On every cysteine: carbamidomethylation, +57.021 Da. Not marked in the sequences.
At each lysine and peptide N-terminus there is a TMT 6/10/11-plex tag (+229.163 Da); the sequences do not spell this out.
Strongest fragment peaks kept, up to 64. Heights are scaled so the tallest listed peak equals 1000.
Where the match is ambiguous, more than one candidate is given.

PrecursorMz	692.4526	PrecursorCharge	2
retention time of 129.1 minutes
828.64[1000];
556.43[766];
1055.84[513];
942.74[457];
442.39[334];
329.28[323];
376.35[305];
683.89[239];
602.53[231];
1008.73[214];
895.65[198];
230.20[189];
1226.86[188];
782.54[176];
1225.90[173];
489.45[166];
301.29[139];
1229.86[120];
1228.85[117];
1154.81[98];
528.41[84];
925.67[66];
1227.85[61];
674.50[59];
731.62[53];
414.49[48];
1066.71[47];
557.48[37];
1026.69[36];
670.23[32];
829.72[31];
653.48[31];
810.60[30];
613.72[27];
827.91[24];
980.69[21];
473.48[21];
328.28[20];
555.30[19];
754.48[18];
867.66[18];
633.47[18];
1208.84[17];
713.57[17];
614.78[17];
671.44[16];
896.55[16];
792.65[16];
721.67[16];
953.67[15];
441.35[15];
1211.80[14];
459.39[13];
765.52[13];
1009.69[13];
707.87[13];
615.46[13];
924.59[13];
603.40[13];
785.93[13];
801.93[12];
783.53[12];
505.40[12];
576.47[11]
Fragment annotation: 828.64 y5 | 556.43 b3 | 1055.84 y7 | 942.74 y6 | 442.39 b2 | 329.28 b1 | 376.35 y1 | 602.53 y3 | 1008.73 b7 | 895.65 b6 | 782.54 b5 | 489.45 y2 | 301.29 a1 | 528.41 a3 | 925.67 y6-NH3 | 731.62 y4 | 414.49 a2 | 557.48 b3 13C | 829.72 y5 13C | 653.48 b4 | 810.60 y5-H2O | 980.69 a7 | 896.55 b6 13C | 1009.69 b7 13C | 603.40 y3 13C | 783.53 b5 13C
Sequences that fit:
1. VLNPELIK: 0.99
Modifications: only the fixed ones
Matched intensity: 75%
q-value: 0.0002
Measured neutral mass: 1382.891 Da
Residues whose order the peaks leave open: none

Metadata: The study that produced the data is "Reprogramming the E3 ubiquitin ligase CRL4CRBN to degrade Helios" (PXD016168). Sample: Homo sapiens. Experimental condition: run type: fraction series; strain: Jurkat; material: cells; health: T-cell acute lymphoblastic leukemia cell line; time: 4 hours; tmt channels: vehicle (DMSO) x3, ALV1 1 µM, ALV2 1 µM; fraction: 16. The peptides come from proteins digested with trypsin. Recorded with CID fragmentation (instrument: Orbitrap Fusion Lumos). Fragment masses are of low resolution, good to about 0.5 m/z.